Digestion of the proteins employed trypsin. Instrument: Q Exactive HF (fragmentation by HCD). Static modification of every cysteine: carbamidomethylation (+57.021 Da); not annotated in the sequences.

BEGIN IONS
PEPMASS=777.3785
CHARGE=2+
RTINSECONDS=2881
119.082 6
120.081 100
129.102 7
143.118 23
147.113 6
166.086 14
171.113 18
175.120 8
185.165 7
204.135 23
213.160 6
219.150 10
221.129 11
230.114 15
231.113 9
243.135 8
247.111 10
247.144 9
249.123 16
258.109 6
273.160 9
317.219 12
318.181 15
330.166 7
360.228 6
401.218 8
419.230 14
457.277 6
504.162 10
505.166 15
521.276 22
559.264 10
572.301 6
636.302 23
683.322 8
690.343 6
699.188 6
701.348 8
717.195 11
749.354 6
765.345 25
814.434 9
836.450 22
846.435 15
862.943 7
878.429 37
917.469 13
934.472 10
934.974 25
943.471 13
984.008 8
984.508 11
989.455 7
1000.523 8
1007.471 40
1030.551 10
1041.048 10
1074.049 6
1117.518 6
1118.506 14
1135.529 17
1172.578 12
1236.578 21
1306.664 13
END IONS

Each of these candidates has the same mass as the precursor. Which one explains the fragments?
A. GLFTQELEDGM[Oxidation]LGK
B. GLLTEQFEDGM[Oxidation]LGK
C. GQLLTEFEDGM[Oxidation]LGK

A: GLFTQELEDGM[Oxidation]LGK.

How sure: 99%
Peak labels: {"Imm-F": 120.081, "y9": 1007.471, "y8": 878.429, "y7": 765.345, "y2": 204.135, "a2": 143.118, "y6": 636.302, "y5": 521.276, "y11": 1236.578, "b2": 171.113, "y10": 1135.529, "int FT": 249.123, "b3": 318.181, "int TQ": 230.114, "b4": 419.230, "y10-NH3": 1118.506, "y9-CH4SO": 943.471, "y11-CH4SO": 1172.578, "y3": 317.219, "int FT-CO": 221.129, "y10-H2O^2+": 559.264, "int FT-H2O": 231.113, "y8-CH4SO": 814.434, "y7-CH4SO": 701.348, "y12-H2O^2+": 683.322, "b4-H2O": 401.218, "int EL": 243.135, "y9-H2O": 989.455, "y1-H2O": 129.102, "y5-CH4SO": 457.277, "y6-CH4SO": 572.301, "y1": 147.113, "y10-H2O": 1117.518, "int QE": 258.109}